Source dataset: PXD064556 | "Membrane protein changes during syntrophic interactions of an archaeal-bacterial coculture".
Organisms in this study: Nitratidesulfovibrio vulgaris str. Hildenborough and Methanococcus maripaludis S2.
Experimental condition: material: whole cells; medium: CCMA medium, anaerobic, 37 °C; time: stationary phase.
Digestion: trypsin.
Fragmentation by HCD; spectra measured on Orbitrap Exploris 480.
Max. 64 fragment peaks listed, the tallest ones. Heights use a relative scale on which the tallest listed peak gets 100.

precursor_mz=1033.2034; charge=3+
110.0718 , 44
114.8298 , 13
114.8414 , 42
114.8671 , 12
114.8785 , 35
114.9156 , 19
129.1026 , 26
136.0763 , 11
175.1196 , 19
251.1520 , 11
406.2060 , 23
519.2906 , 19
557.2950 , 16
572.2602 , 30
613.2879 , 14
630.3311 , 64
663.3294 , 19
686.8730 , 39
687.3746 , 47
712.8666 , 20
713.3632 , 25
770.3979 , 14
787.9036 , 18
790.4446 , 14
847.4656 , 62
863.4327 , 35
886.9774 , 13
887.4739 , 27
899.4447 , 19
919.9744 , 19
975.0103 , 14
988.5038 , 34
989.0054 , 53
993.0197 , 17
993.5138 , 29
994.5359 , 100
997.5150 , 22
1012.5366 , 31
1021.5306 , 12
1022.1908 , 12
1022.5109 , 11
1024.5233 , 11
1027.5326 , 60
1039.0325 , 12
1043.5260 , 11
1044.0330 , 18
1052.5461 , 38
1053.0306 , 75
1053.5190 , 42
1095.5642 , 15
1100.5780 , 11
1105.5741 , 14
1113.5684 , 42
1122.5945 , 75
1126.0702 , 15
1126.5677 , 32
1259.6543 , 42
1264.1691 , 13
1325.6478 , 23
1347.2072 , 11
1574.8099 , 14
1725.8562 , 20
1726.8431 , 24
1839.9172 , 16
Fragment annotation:
- y1, 175.1196
- y4, 406.2060
- y5, 519.2906
- y8, 790.4446
- y9, 847.4656
- y10, 994.5359
- y11, 1122.5945
- y12, 1259.6543
- y12(2+), 630.3311
- y13(2+), 686.8730
- y15, 1574.8099
- y15(2+), 787.9036
- y17(2+), 886.9774
- y19(2+), 993.0197
- y20(2+), 1043.5260
- b4, 572.2602
- b6, 770.3979
- b7, 899.4447
- b8, 1012.5366
- b9, 1113.5684
- b9(2+), 557.2950
- b11, 1325.6478
- b11(2+), 663.3294
- b12(2+), 712.8666
- b15, 1725.8562
- b15(2+), 863.4327
- b16(2+), 919.9744
- b17(2+), 988.5038
- b18(2+), 1052.5461
- b19(2+), 1126.0702
- y11-NH3, 1105.5741
- b9-H2O, 1095.5642
- precursor-NH3(3+), 1027.5326
- int IH, 251.1520
- int PDVVSD, 613.2879
- imm H, 110.0718
- imm Y, 136.0763
- y13(2+) 13C, 687.3746
- b12(2+) 13C, 713.3632
- y17(2+) 13C, 887.4739
- b17(2+) 13C, 989.0054
- y19(2+) 13C, 993.5138
- y20(2+) 13C, 1044.0330
- b19(2+) 13C, 1126.5677
Best hit: YRHDVVELTPDVVSDIHQFGGTILGSSR
Certainty: secure, 99%
Modifications: none
Calculated mass: 3096.5629 Da
Explained intensity: 75%
Source protein: ATP-dependent 6-phosphofructokinase (pfkA, Q72AD6)
Protein positions: 125-152